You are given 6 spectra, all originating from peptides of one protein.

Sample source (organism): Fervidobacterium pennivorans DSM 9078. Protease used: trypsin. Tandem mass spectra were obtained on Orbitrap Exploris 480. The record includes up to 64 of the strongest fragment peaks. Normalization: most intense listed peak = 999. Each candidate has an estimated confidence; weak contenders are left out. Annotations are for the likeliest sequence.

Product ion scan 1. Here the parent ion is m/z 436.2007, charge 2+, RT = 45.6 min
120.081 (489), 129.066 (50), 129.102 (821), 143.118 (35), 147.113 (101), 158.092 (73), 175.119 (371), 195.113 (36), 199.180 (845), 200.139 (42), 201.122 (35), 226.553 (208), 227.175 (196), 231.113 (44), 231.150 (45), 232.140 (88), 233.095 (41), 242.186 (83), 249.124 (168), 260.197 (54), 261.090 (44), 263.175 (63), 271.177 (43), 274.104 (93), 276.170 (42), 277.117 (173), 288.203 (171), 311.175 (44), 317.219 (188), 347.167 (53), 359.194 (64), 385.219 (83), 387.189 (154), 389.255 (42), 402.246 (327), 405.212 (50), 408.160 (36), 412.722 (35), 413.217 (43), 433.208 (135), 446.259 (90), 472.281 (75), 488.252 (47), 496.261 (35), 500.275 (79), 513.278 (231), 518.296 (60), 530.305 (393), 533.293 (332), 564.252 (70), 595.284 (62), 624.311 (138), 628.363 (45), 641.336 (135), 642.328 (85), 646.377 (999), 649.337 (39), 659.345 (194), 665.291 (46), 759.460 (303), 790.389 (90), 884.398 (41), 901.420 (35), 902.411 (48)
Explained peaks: {"175.119": "y1 +R", "232.140": "y2 +G", "347.167": "y3 +D", "595.284": "y5 +TF", "277.117": "b2 +EF", "158.092": "y1-NH3", "249.124": "a2", "120.081": "immonium F"}
Putative peptide: EFTFDGR (highly likely)
Likely co-fragmented peptide: IKFEMEQNLR [z=3] - b2 242.186, y2 288.203, b3 389.255, y3 402.246, b4 518.296, y4 530.305, b5 649.337, y5 659.345, y6 790.389

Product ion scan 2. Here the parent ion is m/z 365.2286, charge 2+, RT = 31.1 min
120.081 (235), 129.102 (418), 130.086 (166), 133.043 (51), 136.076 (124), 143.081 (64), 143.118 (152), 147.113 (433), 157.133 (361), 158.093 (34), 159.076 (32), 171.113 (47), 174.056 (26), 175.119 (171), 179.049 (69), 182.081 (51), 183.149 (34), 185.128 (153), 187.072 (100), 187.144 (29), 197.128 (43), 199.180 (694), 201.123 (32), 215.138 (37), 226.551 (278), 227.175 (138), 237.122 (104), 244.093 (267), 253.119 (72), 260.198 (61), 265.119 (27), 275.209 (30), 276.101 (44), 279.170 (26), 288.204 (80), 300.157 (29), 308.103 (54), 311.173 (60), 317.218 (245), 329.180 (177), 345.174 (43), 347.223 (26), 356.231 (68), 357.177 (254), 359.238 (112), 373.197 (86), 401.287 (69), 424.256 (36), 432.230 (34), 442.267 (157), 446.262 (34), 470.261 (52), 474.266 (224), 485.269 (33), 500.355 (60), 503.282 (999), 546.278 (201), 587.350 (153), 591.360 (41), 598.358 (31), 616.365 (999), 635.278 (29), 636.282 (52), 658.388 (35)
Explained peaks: {"147.113": "y1 +K", "260.198": "y2 +I", "317.218": "y3 +G", "446.262": "y4 +E", "503.282": "y5 +G", "616.365": "y6 +L", "227.175": "b2 +IL", "470.261": "b5 +GEG", "129.102": "y1-H2O", "130.086": "y1-NH3", "485.269": "y5-H2O", "598.358": "y6-H2O", "199.180": "a2", "442.267": "a5", "143.118": "LG-CO internal", "159.076": "GE-CO internal", "171.113": "LG internal", "187.072": "GE internal", "244.093": "GEG internal", "300.157": "LGE internal", "357.177": "LGEG internal"}
Putative peptide: ILGEGIK (almost certain)

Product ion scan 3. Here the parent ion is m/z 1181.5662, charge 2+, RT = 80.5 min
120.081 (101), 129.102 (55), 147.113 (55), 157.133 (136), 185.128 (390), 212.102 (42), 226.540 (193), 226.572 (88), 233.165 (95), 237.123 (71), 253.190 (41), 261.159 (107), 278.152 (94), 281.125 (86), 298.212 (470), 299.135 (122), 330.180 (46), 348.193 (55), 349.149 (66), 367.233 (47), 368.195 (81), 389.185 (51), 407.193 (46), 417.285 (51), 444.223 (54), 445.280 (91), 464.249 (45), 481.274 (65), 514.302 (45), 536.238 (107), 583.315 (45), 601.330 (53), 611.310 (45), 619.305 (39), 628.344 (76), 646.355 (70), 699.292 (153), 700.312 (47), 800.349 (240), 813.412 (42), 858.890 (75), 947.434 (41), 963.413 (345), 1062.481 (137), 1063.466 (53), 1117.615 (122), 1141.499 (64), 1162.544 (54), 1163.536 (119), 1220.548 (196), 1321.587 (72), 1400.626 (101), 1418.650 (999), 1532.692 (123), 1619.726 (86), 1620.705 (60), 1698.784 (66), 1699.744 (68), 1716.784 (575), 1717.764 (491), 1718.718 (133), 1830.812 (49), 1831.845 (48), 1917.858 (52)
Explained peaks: {"147.113": "y1 +K", "278.152": "y2 +M", "407.193": "y3 +E", "536.238": "y4 +E", "800.349": "y6 +TY", "963.413": "y7 +Y", "1062.481": "y8 +V", "1163.536": "y9 +T", "1220.548": "y10 +G", "1321.587": "y11 +T", "1418.650": "y12 +P", "1532.692": "y13 +N", "1619.726": "y14 +S", "1716.784": "y15 +P", "858.890": "y15++", "1830.812": "y16 +N", "1917.858": "y17 +S", "185.128": "b2 +AI", "298.212": "b3 +L", "445.280": "b4 +F", "646.355": "b6 +SN", "129.102": "y1-H2O", "389.185": "y3-H2O", "1400.626": "y12-H2O", "1699.744": "y15-NH3", "514.302": "b5-H2O", "628.344": "b6-H2O", "813.412": "b8-NH3", "157.133": "a2", "417.285": "a4", "212.102": "NP internal", "233.165": "LF-CO internal", "261.159": "LF internal", "281.125": "SNP-H2O internal", "299.135": "SNP internal", "330.180": "LFS-H2O internal", "348.193": "LFS internal", "349.149": "FSN internal", "619.305": "PTGTVY internal", "120.081": "immonium F"}
Putative peptide: AILFSNPSNPTGTVYTYEEMK (almost certain)

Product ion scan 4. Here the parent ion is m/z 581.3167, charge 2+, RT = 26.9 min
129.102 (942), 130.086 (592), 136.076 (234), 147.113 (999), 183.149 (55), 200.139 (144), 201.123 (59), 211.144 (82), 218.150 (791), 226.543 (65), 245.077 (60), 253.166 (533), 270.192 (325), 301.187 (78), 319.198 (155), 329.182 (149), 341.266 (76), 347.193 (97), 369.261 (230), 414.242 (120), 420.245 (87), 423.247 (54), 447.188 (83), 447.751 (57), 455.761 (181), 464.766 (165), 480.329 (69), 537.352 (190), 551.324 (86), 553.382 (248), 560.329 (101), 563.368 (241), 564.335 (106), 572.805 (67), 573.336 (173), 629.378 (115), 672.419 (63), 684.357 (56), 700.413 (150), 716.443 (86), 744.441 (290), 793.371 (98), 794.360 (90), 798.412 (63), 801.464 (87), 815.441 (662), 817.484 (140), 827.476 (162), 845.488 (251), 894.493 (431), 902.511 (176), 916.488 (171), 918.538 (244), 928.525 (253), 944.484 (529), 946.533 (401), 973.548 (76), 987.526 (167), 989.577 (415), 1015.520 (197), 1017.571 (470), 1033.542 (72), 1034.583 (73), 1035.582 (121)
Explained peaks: {"147.113": "y1 +K", "218.150": "y2 +A", "347.193": "y3 +E", "793.371": "y7", "270.192": "b2 +RL", "369.261": "b3 +V", "629.378": "b5 +PY", "700.413": "b6 +A", "815.441": "b7 +D", "944.484": "b8 +E", "1015.520": "b9 +A", "129.102": "y1-H2O", "130.086": "y1-NH3", "200.139": "y2-H2O", "201.123": "y2-NH3", "329.182": "y3-H2O", "253.166": "b2-NH3", "798.412": "b7-NH3", "341.266": "a3", "672.419": "a6", "916.488": "a8", "987.526": "a9", "572.805": "p-NH3++", "245.077": "DE internal", "447.188": "PYAD internal", "136.076": "immonium Y"}
Putative peptide: RLVPYADEAK (almost certain)

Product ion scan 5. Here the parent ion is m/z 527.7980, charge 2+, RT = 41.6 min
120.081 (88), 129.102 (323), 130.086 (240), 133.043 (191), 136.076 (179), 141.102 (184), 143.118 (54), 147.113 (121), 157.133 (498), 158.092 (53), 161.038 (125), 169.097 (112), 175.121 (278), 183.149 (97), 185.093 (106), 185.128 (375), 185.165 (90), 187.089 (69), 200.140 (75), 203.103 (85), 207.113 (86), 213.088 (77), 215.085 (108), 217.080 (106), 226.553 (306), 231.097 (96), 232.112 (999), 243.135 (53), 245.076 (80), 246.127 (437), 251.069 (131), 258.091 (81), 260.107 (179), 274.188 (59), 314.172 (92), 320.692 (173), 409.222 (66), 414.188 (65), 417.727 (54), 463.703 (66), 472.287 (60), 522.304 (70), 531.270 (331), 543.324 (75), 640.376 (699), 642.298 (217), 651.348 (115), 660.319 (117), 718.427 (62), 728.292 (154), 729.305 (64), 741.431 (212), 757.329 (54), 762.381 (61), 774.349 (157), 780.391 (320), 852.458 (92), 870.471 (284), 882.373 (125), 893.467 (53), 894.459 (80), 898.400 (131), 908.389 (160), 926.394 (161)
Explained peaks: {"175.121": "y1 +R", "472.287": "y4 +SPI", "543.324": "y5 +A", "640.376": "y6 +P", "320.692": "y6++", "741.431": "y7 +T", "870.471": "y8 +E", "185.128": "b2 +AL", "314.172": "b3 +E", "158.092": "y1-NH3", "852.458": "y8-H2O", "157.133": "a2"}
Putative peptide: ALETPASPIR (almost certain)

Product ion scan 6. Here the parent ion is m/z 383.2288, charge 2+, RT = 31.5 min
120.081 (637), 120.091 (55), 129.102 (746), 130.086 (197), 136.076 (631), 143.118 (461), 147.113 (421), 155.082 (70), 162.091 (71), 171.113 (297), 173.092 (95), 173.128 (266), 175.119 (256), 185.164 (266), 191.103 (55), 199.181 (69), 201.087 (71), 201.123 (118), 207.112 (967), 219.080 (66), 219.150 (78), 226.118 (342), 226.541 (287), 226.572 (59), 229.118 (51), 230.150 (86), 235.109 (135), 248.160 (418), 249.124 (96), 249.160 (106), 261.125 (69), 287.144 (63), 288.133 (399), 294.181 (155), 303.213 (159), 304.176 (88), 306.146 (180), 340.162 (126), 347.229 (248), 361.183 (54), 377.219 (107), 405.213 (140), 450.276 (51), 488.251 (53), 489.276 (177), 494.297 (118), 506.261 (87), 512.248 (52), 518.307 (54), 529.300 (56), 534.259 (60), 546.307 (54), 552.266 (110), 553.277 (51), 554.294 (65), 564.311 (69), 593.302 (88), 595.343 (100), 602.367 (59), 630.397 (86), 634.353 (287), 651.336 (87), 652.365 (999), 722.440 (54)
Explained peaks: {"147.113": "y1 +K", "248.160": "y2 +T", "347.229": "y3 +V", "494.297": "y4 +F", "595.343": "y5 +T", "652.365": "y6 +G", "171.113": "b2 +IG", "129.102": "y1-H2O", "130.086": "y1-NH3", "230.150": "y2-H2O", "634.353": "y6-H2O", "143.118": "a2", "288.133": "GTF-H2O internal", "306.146": "GTF internal", "405.213": "GTFV internal", "120.081": "immonium F"}
Putative peptide: IGTFVTK (almost certain)

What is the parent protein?
Aminotransferase (Ferpe_1560, H9UDN4).

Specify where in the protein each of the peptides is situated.
ALETPASPIR (9-18), RLVPYADEAK (19-28), AILFSNPSNPTGTVYTYEEMK (167-187), EFTFDGR (208-214), IGTFVTK (246-252), ILGEGIK (387-393).

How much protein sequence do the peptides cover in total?
62 of 399 residues covered (16%).